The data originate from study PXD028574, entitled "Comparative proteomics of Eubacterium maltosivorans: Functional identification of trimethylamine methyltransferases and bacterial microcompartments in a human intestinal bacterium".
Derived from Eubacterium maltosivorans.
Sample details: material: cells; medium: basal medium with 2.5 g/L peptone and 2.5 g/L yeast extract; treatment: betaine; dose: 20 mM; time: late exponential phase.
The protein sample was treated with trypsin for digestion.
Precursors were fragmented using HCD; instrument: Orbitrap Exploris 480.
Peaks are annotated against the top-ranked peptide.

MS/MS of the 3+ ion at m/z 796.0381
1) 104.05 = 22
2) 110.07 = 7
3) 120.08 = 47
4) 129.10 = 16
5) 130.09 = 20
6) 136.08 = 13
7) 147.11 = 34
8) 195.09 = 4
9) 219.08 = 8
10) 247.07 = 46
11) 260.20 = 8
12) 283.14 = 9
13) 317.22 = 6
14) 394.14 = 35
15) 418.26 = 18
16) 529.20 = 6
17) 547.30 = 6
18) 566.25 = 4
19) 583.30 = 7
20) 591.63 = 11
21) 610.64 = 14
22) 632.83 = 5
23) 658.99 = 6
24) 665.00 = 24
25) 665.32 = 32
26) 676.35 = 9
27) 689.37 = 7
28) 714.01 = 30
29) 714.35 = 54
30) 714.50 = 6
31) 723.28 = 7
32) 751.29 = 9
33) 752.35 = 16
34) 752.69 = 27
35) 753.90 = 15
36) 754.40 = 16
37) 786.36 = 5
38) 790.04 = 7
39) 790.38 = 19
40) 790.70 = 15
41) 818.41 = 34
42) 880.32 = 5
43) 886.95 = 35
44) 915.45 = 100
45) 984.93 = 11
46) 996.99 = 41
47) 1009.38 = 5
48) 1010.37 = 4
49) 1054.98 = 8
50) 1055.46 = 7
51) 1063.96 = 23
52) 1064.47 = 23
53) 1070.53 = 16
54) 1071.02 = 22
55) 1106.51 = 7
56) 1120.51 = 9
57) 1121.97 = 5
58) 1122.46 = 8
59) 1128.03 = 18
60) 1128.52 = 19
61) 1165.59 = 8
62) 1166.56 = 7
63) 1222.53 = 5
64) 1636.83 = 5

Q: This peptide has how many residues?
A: The peptide is 20 residues long.

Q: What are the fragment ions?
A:
104.05	imm M
110.07	imm H
120.08	imm F
129.10	y1-H2O
130.09	y1-NH3
136.08	imm Y
147.11	y1
195.09	int GH
219.08	a2
247.07	b2
260.20	y2
317.22	y3
394.14	b3
418.26	y4
547.30	y5
583.30	y10 2+
632.83	y11 2+
665.00	y17 3+
665.32	y17 3+ 13C
676.35	y6
689.37	y12 2+
714.01	y18 3+
714.35	y18 3+ 13C
751.29	b6
752.35	y19 3+
752.69	y19 3+ 13C
753.90	y13 2+
754.40	y13 2+ 13C
790.04	prec-H2O 3+
790.38	prec-NH3 3+
818.41	y14 2+
880.32	b7
886.95	y15 2+
915.45	y16 2+
984.93	b16 2+
996.99	y17 2+
1009.38	b8
1055.46	b18-NH3 2+
1063.96	b18 2+
1070.53	y18 2+
1120.51	b19 2+
1122.46	b9
1128.03	y19 2+
1165.59	y10

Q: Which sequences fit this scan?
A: MDFYGHEELVFARDEETGLK
Conf.: 0.99